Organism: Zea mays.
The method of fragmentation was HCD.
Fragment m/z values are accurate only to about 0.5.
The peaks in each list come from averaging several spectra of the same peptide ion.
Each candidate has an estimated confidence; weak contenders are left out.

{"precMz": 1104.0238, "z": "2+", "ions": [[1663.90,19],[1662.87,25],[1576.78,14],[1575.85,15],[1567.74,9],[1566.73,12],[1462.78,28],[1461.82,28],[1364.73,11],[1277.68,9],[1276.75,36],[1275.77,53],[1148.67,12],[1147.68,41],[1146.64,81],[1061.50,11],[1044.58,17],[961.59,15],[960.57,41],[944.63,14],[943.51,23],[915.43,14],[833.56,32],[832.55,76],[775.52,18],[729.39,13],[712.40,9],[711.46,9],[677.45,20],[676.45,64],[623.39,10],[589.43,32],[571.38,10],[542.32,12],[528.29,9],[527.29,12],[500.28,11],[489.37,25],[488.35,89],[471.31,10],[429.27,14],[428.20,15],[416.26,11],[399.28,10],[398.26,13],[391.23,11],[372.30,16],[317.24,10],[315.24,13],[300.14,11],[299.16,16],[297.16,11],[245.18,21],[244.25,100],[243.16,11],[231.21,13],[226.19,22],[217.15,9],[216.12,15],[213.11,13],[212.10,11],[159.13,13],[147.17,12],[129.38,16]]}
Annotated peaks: 147.17 -> y1; 244.25 -> y2; 391.23 -> y3; 488.35 -> y4; 589.43 -> y5; 676.45 -> y6; 775.52 -> y7; 832.55 -> y8; 960.57 -> y9; 1146.64 -> y10; 1275.77 -> y11; 1461.82 -> y12; 1575.85 -> y13; 1662.87 -> y14; 315.24 -> b3; 416.26 -> b4; 1061.50 -> b9; 226.19 -> y2-H2O; 471.31 -> y4-NH3; 571.38 -> y5-H2O; 297.16 -> b3-H2O; 398.26 -> b4-H2O; 527.29 -> b5-H2O; 729.39 -> b7-NH3; 915.43 -> b8-NH3; 1044.58 -> b9-NH3; 159.13 -> imm W; 489.37 -> y4 isotope; 677.45 -> y6 isotope; 833.56 -> y8 isotope; 961.59 -> y9 isotope; 1147.68 -> y10 isotope; 1276.75 -> y11 isotope; 1462.78 -> y12 isotope; 1576.78 -> y13 isotope; 1663.90 -> y14 isotope
Likeliest peptide: VSQTESNWEWQGVSTPFPK - very strong
Formula: C100H143N25O32
Share of listed intensity explained: 75%
Order taken from the database: V1-Q3